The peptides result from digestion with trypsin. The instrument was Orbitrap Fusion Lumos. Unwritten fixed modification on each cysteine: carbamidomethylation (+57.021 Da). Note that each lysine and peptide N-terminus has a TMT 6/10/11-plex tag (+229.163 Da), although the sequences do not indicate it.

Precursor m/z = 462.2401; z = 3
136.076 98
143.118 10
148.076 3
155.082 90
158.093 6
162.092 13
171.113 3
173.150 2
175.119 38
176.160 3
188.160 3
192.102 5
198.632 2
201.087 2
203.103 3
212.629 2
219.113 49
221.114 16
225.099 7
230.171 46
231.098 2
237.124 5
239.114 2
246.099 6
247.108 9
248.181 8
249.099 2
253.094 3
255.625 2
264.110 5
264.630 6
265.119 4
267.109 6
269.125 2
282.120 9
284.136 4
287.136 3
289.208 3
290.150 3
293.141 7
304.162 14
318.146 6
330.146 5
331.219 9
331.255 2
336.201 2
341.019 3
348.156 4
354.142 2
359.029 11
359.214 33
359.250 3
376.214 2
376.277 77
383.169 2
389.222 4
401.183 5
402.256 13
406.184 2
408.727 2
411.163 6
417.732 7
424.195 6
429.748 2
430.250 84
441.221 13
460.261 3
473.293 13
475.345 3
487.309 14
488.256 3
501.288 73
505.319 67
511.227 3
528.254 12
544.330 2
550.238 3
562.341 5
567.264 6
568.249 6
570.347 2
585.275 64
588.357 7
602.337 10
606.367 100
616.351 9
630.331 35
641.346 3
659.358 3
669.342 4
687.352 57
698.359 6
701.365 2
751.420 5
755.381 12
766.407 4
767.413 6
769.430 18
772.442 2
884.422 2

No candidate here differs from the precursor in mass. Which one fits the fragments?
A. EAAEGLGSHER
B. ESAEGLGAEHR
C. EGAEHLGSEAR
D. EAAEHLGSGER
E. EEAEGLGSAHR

A

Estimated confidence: secure
Assignments:
* 158.093 = y1-NH3
* 175.119 = y1
* 221.114 = y3 2+
* 230.171 = tag ion
* 255.625 = y4-H2O 2+
* 264.110 = int GSH-H2O
* 264.630 = y4 2+
* 282.120 = int GSH
* 284.136 = y5-H2O 2+
* 287.136 = y2-NH3
* 293.141 = y5 2+
* 304.162 = y2
* 331.219 = a1
* 354.142 = int SHE
* 359.214 = b1
* 402.256 = a2
* 411.163 = int GSHE
* 424.195 = y3-NH3
* 430.250 = b2
* 441.221 = y3
* 473.293 = a3
* 501.288 = b3
* 511.227 = y4-NH3
* 528.254 = y4
* 567.264 = y5-H2O
* 568.249 = y5-NH3
* 585.275 = y5
* 602.337 = a4
* 630.331 = b4
* 659.358 = a5
* 669.342 = b5-H2O
* 687.352 = b5
* 698.359 = y6
* 755.381 = y7
* 884.422 = y8